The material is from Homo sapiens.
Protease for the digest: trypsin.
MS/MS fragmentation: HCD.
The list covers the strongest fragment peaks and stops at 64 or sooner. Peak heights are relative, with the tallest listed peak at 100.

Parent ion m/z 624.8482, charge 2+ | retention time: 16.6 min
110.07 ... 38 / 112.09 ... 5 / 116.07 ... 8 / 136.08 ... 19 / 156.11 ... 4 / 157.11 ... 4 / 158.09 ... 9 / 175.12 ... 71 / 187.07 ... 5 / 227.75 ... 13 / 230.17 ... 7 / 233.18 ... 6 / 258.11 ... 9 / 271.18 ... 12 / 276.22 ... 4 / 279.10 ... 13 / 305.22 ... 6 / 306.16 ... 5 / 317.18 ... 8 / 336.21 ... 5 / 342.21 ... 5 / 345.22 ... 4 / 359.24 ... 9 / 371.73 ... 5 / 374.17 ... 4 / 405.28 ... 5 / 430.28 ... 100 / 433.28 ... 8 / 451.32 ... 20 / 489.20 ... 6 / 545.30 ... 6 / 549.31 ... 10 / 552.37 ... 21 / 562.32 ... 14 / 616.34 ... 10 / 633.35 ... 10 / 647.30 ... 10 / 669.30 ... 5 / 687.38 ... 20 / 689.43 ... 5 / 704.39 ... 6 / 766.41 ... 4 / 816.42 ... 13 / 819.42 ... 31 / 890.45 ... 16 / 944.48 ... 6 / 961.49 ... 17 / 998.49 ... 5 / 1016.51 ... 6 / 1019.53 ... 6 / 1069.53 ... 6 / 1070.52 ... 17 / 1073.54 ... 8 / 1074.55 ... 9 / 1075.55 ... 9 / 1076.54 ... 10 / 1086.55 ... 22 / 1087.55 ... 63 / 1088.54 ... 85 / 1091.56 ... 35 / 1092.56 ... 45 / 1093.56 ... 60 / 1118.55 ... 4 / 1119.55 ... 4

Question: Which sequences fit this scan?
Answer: [TMTpro]-QEAADAALR, 0.99

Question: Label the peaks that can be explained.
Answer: {"112.09": "R-NH3 immonium", "157.11": "y1-H2O", "158.09": "y1-NH3", "175.12": "y1", "258.11": "internal-AAD", "271.18": "y2-NH3", "305.22": "intact tag", "342.21": "y3-NH3", "359.24": "y3", "405.28": "a1", "430.28": "y4", "433.28": "b1", "545.30": "y5", "562.32": "b2", "616.34": "y6", "633.35": "b3", "687.38": "y7", "704.39": "b4", "816.42": "y8", "819.42": "b5", "890.45": "b6", "961.49": "b7"}

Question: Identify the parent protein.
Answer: Double-stranded RNA-specific adenosine deaminase (ADAR, P55265), residues 782 to 790.

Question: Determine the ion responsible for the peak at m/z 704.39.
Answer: Ion b4 is the peak at m/z 704.39: the first 4 residues (QEAA), charge 1+.

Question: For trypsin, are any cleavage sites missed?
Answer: It has none.

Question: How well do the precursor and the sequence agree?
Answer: A theoretical m/z of 624.8470 puts the error at +1.9 ppm.